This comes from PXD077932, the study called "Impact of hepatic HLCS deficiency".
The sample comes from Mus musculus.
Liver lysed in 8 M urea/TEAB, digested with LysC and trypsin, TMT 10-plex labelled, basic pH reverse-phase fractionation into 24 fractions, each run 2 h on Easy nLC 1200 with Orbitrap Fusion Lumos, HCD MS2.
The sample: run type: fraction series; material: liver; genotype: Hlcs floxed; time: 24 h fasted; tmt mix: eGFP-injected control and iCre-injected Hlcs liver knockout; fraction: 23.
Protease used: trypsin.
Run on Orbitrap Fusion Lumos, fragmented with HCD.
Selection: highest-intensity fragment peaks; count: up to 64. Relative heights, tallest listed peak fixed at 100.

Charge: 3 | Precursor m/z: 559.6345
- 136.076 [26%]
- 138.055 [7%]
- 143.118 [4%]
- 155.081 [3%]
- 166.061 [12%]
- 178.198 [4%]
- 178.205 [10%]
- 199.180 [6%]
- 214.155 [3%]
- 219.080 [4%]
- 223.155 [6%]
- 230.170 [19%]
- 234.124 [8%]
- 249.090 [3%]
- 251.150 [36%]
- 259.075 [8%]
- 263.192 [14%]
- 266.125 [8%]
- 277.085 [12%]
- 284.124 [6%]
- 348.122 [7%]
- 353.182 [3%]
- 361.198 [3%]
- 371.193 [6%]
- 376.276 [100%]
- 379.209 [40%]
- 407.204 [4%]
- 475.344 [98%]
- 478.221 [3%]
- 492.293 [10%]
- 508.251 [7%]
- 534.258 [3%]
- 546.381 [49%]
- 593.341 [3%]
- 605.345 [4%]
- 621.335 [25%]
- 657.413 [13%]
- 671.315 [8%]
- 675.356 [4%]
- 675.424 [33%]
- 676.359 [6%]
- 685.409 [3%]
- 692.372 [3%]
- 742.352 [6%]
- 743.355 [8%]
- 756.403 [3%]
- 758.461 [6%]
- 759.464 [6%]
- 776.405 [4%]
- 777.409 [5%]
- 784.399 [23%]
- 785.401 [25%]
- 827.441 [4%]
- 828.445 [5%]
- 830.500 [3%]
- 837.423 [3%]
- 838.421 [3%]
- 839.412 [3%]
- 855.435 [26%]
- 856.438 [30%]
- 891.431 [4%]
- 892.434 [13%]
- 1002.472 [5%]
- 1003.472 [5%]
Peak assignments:
* 376.276 = y(1)
* 475.344 = y(2)
* 546.381 = y(3)
* 675.424 = y(4)
* 251.150 = b(2)
* 379.209 = b(3)
* 492.293 = b(4)
* 621.335 = b(5)
* 784.399 = b(6)
* 855.435 = b(7)
* 1002.472 = b(8)
* 657.413 = y(4)-H2O
* 758.461 = y(5)-CH4SO
* 361.198 = b(3)-H2O
* 837.423 = b(7)-H2O
* 223.155 = a(2)
* 593.341 = a(5)
* 756.403 = a(6)
* 827.441 = a(7)
* 219.080 = int(AM(+15.99))
* 249.090 = int(M(+15.99)E-CO)
* 259.075 = int(M(+15.99)E-H2O)
* 266.125 = int(HQ)
* 277.085 = int(M(+15.99)E)
* 348.122 = int(AM(+15.99)E)
* 353.182 = int(QIE-H2O)
* 371.193 = int(QIE)
* 508.251 = int(HQIE)
* 534.258 = int(QIEY)
* 136.076 = Y immonium
* 230.170 = tag ion
* 838.421 = b(7)-H2O isotope
* 1003.472 = b(8) isotope
Potential peptides:
- IHQIEYAM(+15.99)EAVK(+229.16), confident, 99%
Monoisotopic mass: 1675.8806 Da; Share of listed intensity explained: 73%; Backbone bonds with an ion: 10 of 11; From protein: Proteasome subunit alpha type-1 (Psma1, Q9R1P4); Species: Mus musculus; Observed mass: 1675.882 Da